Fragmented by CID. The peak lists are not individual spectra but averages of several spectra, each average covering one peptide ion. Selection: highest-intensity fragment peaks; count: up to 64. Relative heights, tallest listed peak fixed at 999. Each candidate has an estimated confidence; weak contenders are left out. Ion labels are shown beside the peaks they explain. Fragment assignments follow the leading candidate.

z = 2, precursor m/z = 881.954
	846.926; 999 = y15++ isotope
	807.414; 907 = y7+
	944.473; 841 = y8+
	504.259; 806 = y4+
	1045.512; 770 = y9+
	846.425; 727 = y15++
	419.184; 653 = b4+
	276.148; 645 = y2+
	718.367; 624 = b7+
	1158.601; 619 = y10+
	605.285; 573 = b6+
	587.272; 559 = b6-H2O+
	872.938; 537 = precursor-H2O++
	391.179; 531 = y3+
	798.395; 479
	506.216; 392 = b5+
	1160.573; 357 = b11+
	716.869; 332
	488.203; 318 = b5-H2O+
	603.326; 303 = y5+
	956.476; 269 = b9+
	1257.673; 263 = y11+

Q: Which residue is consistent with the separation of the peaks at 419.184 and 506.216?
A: gap=87.032; residue=serine (S); residue mass=87.032

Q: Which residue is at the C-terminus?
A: Lysine (K)

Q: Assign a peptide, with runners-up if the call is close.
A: APYSSVITHGFVLDEK, probability 99%

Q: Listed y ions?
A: y2, y3, y4, y5, y7, y8, y9, y10, y11 and y15.

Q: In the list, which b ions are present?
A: b4, b5, b6, b7, b9 and b11.

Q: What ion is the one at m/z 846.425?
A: The ion at m/z 846.425 is y15++, corresponding to the last 15 residues (PYSSVITHGFVLDEK), charge 2+.